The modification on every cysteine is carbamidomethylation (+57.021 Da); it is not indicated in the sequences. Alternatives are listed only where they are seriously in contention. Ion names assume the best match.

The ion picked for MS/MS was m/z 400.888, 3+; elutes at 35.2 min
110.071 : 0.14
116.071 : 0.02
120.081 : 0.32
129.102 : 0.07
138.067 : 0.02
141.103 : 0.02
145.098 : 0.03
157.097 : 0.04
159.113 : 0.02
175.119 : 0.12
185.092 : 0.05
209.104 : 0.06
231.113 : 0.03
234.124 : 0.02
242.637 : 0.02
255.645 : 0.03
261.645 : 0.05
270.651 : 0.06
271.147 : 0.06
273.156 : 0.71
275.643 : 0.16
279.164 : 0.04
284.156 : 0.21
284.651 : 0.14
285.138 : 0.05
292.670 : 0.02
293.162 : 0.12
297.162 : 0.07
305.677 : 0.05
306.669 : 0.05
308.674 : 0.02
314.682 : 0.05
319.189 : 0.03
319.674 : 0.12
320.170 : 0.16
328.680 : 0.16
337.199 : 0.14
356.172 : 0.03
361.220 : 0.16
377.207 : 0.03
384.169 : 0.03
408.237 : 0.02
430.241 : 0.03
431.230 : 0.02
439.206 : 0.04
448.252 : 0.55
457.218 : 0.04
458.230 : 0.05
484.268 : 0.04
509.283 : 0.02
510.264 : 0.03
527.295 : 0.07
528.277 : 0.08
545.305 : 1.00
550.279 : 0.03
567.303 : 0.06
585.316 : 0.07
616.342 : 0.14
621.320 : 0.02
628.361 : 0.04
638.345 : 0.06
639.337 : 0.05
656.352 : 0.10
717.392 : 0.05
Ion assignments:
545.305  y5
273.156  y5(2+)
448.252  y4
120.081  immonium F
284.156  b5-H2O(2+)
328.680  b6(2+)
361.220  y3
320.170  b3-NH3
110.071  immonium H
616.342  y6
337.199  b3
284.651  b5-NH3(2+)
175.119  y1
319.674  b6-H2O(2+)
293.162  b5(2+)
656.352  b6
528.277  y5-NH3
527.295  y5-H2O
585.316  b5
567.303  b5-H2O
638.345  b6-H2O
209.104  int AH
717.392  y7
185.092  int PS
484.268  b4
457.218  int AHFT
157.097  int PS-CO
628.361  a6
319.189  b3-H2O
377.207  b7(2+)
356.172  int AHF
430.241  y4-H2O
431.230  y4-NH3
242.637  b4(2+)
308.674  y6(2+)
234.124  b4-NH3(2+)
Best candidate: KAHFTAPSSVR
Confidence: very high
Lower-ranked matches: nothing close
Formula: C53H85N17O15
Intensity explained: 81%
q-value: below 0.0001
Measured neutral mass: 1199.642 Da

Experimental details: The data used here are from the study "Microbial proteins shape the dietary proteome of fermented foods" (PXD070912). Experimental condition: material: tempeh; extract: SDS lysate, S-Trap tryptic peptides. The digest was prepared with trypsin. Acquired on Orbitrap Exploris 480 with HCD.